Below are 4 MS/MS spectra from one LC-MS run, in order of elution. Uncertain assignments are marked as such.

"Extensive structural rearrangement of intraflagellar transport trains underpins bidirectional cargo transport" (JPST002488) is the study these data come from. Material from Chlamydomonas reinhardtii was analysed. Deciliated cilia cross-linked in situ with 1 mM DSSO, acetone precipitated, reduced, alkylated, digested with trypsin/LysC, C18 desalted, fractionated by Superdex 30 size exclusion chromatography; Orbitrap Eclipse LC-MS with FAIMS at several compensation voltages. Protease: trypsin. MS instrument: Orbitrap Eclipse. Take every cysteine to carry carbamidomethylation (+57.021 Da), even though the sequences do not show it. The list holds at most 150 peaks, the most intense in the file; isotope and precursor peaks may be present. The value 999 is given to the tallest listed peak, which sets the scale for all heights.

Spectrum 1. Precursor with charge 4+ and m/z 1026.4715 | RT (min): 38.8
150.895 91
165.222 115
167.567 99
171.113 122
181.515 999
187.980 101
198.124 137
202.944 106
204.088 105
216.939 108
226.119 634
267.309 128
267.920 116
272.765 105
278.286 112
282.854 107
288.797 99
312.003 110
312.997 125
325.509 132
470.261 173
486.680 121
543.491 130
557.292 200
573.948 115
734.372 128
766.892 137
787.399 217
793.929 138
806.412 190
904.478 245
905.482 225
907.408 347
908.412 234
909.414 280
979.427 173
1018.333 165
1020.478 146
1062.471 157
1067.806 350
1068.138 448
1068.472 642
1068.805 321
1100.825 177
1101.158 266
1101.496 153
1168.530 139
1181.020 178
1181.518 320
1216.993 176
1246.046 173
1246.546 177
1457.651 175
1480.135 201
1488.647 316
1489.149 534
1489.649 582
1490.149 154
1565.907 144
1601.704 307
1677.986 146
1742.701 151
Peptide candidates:
#1 AVVAESTFVPQPDTTAEYELNGGCHYVIM[Oxidation]PCTYGPGR (0.60)
Assigned peaks: b2 at 171.113, b5 at 470.261, b6 at 557.292, b8-H2O at 787.399, b9 at 904.478, b9 iso1 at 905.482, y8 at 907.408, y8 iso1 at 908.412

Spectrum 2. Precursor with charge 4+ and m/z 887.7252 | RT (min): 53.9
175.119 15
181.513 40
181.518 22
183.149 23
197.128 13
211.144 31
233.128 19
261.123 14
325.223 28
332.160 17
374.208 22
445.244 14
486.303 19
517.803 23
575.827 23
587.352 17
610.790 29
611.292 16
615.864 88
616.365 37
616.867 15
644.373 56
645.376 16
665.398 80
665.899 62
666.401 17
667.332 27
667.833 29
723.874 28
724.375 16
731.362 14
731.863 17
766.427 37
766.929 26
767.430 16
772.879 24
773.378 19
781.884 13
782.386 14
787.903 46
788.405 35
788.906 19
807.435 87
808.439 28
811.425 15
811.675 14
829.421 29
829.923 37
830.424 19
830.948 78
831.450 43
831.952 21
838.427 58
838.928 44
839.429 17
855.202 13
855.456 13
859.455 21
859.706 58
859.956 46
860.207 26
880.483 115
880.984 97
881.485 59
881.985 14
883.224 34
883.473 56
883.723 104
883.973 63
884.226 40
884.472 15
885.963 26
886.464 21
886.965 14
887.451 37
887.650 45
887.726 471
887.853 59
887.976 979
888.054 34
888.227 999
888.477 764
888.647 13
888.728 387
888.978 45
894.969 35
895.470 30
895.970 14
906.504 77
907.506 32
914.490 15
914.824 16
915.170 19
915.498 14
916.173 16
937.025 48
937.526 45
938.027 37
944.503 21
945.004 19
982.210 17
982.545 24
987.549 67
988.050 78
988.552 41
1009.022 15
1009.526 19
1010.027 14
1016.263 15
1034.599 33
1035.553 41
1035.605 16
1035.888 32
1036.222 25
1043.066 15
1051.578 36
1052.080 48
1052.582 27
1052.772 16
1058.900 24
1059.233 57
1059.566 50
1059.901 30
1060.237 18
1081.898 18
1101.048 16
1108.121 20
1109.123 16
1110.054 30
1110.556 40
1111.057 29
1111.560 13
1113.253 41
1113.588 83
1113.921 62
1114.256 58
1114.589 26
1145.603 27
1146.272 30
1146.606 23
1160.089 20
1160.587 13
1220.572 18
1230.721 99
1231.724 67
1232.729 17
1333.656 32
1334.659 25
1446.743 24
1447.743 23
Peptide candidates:
#1 LPYACSIGRDSLLQTLVESDVPVKVYGTPTLR (0.99)
Modifications: only the fixed ones
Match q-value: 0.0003
Protein's organism: Chlamydomonas reinhardtii
Assigned peaks: y1 at 175.119, a2 at 183.149, int. VP at 197.128, b2 at 211.144, int. PY-CO at 233.128, int. PY at 261.123, int. PVK at 325.223, int. PYA at 332.160, b3 at 374.208, b4 at 445.244, y4 at 486.303, y9++ at 517.803, y5 at 587.352, b11++ at 610.790, b11++ iso1 at 611.292, y11++ at 615.864, y11++ iso1 at 616.365, y11++ iso2 at 616.867, y6 at 644.373, y6 iso1 at 645.376, y12++ at 665.398, y12++ iso1 at 665.899, y12++ iso2 at 666.401, b12++ at 667.332, b12++ iso1 at 667.833, b13++ at 723.874, b13++ iso1 at 724.375, y14++ at 766.427, y14++ iso1 at 766.929, y14++ iso2 at 767.430, b14++ at 787.903, b14++ iso1 at 788.405, b14++ iso2 at 788.906, y7 at 807.435, y7 iso1 at 808.439, b15-H2O++ at 829.421, b15-H2O++ iso1 at 829.923, b15-H2O++ iso2 at 830.424, y15++ at 830.948, y15++ iso1 at 831.450, y15++ iso2 at 831.952, b15++ at 838.427, b15++ iso1 at 838.928, b15++ iso2 at 839.429, y31++++ at 859.455, y31++++ iso1 at 859.706, y31++++ iso2 at 859.956, y31++++ iso3 at 860.207, y16++ at 880.483, y16++ iso1 at 880.984, y16++ iso2 at 881.485, y16++ iso3 at 881.985, prec-H2O++++ at 883.224, prec-NH3++++ at 883.473, prec-NH3++++ iso1 at 883.723, prec-NH3++++ iso2 at 883.973, prec-NH3++++ iso3 at 884.226, b16-H2O++ at 885.963, b16-H2O++ iso1 at 886.464, b16-H2O++ iso2 at 886.965, prec++++ at 887.726, prec++++ iso1 at 887.976, prec++++ iso2 at 888.227, prec++++ iso3 at 888.477, b16++ at 894.969, b16++ iso1 at 895.470, b16++ iso2 at 895.970, y8 at 906.504, y8 iso1 at 907.506, b25+++ at 914.490, b25+++ iso1 at 914.824, y25+++ at 915.170, y25+++ iso1 at 915.498, y17++ at 937.025, y17++ iso1 at 937.526, y17++ iso2 at 938.027, b17++ at 944.503, b17++ iso1 at 945.004, y18++ at 987.549, y18++ iso1 at 988.050, y18++ iso2 at 988.552, b18++ at 1009.022, b18++ iso1 at 1009.526, b18++ iso2 at 1010.027, y9 at 1034.599, y9 iso1 at 1035.605, y19-NH3++ at 1043.066, y19++ at 1051.578, y19++ iso1 at 1052.080, y19++ iso2 at 1052.582, y29+++ at 1058.900, y29+++ iso1 at 1059.233, y29+++ iso2 at 1059.566, y29+++ iso3 at 1059.901, b20-H2O++ at 1101.048, y20++ at 1108.121, b20++ at 1110.054, b20++ iso1 at 1110.556, b20++ iso2 at 1111.057, b20++ iso3 at 1111.560, y30+++ at 1113.253, y30+++ iso1 at 1113.588, y30+++ iso2 at 1113.921, y30+++ iso3 at 1114.256, y31+++ at 1145.603, b11 at 1220.572, y11 at 1230.721, y11 iso1 at 1231.724, y11 iso2 at 1232.729, b12 at 1333.656, b12 iso1 at 1334.659, b13 at 1446.743, b13 iso1 at 1447.743

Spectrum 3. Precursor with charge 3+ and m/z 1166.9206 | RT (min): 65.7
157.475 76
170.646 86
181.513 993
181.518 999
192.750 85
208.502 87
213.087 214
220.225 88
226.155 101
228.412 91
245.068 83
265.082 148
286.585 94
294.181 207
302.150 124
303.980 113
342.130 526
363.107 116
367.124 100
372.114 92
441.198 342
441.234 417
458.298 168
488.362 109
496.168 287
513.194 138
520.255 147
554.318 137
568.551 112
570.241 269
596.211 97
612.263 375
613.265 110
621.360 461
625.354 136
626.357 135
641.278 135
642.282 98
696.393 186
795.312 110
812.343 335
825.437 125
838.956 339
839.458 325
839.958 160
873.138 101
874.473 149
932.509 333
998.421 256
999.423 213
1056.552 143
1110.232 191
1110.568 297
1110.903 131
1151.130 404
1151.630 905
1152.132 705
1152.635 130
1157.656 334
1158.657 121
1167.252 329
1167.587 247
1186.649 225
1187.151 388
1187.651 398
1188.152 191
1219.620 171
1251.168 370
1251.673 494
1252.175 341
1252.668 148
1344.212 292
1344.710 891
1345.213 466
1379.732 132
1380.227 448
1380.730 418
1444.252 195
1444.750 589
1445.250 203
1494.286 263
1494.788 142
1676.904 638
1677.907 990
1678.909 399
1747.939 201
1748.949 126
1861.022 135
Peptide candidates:
#1 GNPDEVEAWEAPTLELAPGFFAPKPVDYPTLK (0.90)
Modifications: none
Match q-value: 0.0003
Assigned peaks: int. PGF at 302.150, int. PDE at 342.130, b4-NH3 at 367.124, int. PDEV at 441.198, int. PTLE at 441.234, y4 at 458.298, b5-NH3 at 496.168, b5 at 513.194, int. PGFFA at 520.255, int. PTLEL at 554.318, int. PDEVE at 570.241, b6 at 612.263, b6 iso1 at 613.265, y5 at 621.360, int. PTLELA at 625.354, int. PDEVEA at 641.278, int. PDEVEA iso1 at 642.282, b8-NH3 at 795.312, b8 at 812.343, y15++ at 838.956, y15++ iso1 at 839.458, y15++ iso2 at 839.958, y16++ at 874.473, y8 at 932.509, b9 at 998.421, b9 iso1 at 999.423, y21++ at 1151.130, y21++ iso1 at 1151.630, y21++ iso2 at 1152.132, y21++ iso3 at 1152.635, y10 at 1157.656, y10 iso1 at 1158.657, y22++ at 1186.649, y22++ iso1 at 1187.151, y22++ iso2 at 1187.651, y22++ iso3 at 1188.152, y23++ at 1251.168, y23++ iso1 at 1251.673, y23++ iso2 at 1252.175, y23++ iso3 at 1252.668, y24++ at 1344.212, y24++ iso1 at 1344.710, y24++ iso2 at 1345.213, y25++ at 1379.732, y26++ at 1444.252, y26++ iso1 at 1444.750, y26++ iso2 at 1445.250, y15 at 1676.904, y15 iso1 at 1677.907, y15 iso2 at 1678.909, y16 at 1747.939, y16 iso1 at 1748.949, y17 at 1861.022

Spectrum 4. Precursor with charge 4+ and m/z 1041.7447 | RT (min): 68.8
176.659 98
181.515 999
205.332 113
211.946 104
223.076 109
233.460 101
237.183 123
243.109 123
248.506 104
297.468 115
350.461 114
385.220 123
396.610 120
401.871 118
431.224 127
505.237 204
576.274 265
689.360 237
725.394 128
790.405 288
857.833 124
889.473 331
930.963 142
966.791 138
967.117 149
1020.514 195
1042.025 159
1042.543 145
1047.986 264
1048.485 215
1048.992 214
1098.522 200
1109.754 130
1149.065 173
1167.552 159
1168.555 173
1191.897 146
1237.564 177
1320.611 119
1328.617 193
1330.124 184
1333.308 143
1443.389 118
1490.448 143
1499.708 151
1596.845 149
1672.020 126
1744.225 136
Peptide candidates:
#1 RLDVGEGNYAKELEEDFEVYDALNQVM[Oxidation]MVTLANESR (0.85)
Modifications: oxidation on M27
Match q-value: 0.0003
Assigned peaks: b3 at 385.220, y4 at 505.237, y5 at 576.274, y6 at 689.360, y7 at 790.405, y8 at 889.473, b25+++ at 966.791, b25+++ iso1 at 967.117, y9 at 1020.514, b18++ at 1047.986, b18++ iso1 at 1048.485, b18++ iso2 at 1048.992, y10 at 1167.552, y10 iso1 at 1168.555, b23++ at 1328.617